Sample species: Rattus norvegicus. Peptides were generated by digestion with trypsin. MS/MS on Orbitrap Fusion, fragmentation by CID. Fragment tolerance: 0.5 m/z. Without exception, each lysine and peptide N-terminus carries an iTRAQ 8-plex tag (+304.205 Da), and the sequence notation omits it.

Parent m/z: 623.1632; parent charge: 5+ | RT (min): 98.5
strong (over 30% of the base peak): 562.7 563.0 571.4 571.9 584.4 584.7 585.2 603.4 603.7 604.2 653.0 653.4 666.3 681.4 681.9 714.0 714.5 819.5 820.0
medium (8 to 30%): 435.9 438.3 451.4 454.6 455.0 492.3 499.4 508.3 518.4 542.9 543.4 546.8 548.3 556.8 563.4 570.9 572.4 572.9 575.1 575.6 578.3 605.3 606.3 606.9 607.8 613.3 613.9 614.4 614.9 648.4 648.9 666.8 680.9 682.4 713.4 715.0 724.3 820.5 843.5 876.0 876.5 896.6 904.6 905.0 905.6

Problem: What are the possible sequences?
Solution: FKGQILMPNIGYGSNKK 99%

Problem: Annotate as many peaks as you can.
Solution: [(451.4, "y1"), (563.0, "y10³⁺"), (714.0, "b7²⁺"), (819.5, "b9²⁺"), (843.5, "y10²⁺"), (876.0, "b10²⁺"), (904.6, "b11²⁺")]

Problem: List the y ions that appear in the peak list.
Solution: y1 and y10.

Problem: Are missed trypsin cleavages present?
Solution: Total missed: 2 (after K2 and K16).

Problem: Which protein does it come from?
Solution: Large ribosomal subunit protein eL32 (Rpl32, P62912), residues 49 to 65; number of other genes with the same peptide: 3.

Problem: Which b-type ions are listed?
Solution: b7, b9, b10 and b11.